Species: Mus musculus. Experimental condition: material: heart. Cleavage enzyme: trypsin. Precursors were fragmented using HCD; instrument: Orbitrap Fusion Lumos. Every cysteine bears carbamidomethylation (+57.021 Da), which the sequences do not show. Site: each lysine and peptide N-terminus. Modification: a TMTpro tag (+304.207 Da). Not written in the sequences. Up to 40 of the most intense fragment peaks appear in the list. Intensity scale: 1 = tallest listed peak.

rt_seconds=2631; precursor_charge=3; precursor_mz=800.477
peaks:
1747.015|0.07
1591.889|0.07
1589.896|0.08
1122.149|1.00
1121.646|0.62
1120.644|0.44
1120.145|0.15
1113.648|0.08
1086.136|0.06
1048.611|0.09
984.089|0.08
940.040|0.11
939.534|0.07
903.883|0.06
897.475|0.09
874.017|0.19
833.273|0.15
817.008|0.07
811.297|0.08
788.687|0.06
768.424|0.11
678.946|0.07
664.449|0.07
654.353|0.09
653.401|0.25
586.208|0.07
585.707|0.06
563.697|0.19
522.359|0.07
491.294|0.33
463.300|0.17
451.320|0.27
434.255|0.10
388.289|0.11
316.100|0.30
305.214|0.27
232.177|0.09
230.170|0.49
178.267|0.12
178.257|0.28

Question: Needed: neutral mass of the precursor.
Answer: 2398.409 Da, where the mass equals 3 times (m/z − 1.00728).

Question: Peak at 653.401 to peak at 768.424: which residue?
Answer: Here the gap is 115.023, a match for aspartate (D) with its residue mass of 115.027.

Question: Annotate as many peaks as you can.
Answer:
y(1)+: 451.320
y(2)+: 522.359
y(3)+: 653.401
y(4)+: 768.424
y(5)+: 897.475
b(1)+: 434.255
b(7)+: 1747.015
b(7)++: 874.017
b(8)++: 939.534
whole tag: 305.214
b(8)++ iso1: 940.040

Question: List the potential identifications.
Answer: EKGKFEDMAK
Probability correct: 0.99
Alternative assignments: none in contention

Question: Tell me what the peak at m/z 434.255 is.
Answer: The peak at m/z 434.255 is assigned to b(1)+, which represents the first residue (E), charge 1+.